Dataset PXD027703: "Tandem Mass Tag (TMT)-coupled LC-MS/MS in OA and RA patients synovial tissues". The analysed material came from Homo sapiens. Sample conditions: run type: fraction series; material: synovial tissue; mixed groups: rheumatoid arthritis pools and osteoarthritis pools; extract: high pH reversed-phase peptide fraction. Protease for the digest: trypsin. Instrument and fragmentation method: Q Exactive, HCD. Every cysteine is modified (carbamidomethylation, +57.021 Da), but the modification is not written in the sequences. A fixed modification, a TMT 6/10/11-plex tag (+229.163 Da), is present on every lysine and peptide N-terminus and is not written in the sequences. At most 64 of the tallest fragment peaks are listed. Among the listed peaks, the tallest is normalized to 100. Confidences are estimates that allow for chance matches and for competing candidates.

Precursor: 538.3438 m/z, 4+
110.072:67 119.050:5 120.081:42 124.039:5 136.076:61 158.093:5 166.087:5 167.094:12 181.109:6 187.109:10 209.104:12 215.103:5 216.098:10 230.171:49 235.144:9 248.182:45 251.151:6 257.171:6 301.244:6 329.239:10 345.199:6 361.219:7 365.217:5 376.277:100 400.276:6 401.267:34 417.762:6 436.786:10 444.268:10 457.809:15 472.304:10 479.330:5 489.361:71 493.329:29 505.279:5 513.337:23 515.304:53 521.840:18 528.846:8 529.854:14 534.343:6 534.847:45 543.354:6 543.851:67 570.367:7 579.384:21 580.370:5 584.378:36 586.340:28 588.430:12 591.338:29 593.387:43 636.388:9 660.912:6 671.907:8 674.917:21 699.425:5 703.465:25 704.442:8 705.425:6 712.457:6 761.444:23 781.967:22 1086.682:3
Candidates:
- VKDLATVYVDVLK (confidence 99%)
Mods: only the fixed ones
Intensity explained: 51%
Bond coverage: 10 of 12
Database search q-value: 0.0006
Source protein: Apolipoprotein A-I (APOA1, P02647)
Position in protein: 35-47
Organism: Homo sapiens
Measured neutral mass: 2149.346 Da
Peak annotations: immonium Y (136.08), internal VD-CO (187.11), internal VD (215.10), whole tag (230.17), a1+ (301.24), b1+ (329.24), y1+ (376.28), b3++ (401.27), b4++ (457.81), y2+ (489.36), b5++ (493.33), b6-H2O++ (534.85), b6++ (543.85), b7-H2O++ (584.38), y3+ (588.43), b7++ (593.39), b8++ (674.92), b10++ (781.97)